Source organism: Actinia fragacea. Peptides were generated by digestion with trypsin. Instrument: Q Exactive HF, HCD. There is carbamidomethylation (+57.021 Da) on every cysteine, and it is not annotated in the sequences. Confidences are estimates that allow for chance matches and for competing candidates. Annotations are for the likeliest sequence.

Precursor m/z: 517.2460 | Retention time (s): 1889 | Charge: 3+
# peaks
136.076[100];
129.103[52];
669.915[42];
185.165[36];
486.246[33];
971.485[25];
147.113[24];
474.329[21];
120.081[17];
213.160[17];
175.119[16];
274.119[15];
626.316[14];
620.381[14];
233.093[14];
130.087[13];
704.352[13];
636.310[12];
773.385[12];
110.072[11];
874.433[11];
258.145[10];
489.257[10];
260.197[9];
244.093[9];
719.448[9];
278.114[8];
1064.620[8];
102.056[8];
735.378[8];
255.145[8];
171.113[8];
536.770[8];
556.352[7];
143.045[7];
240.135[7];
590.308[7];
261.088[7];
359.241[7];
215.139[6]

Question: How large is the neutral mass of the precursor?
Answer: 1548.716 Da, which is the difference m/z − 1.00728 multiplied by 3.

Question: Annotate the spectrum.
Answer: 136.08 [immonium Y] | 486.25 [y7^2+] | 971.49 [y7] | 120.08 [immonium F] | 175.12 [y1] | 626.32 [y4] | 773.39 [y5] | 110.07 [immonium H] | 874.43 [y6] | 489.26 [y3] | 244.09 [internal NE] | 278.11 [b2] | 102.06 [immonium E] | 536.77 [y8^2+] | 261.09 [b2-NH3]

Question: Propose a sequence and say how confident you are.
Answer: YNEATPTFHQWR
Est. probability: 99%
Next best: none

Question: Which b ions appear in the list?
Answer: b2.

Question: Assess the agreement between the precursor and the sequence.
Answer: Compared with the calculated m/z (517.2443), the error amounts to +3.3 ppm.

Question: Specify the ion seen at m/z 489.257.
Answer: Ion: y3. m/z: 489.257. Corresponds to the last 3 residues (QWR), charge 1+.

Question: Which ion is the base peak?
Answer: m/z 136.076 is due to immonium Y, that is, the immonium ion of tyrosine.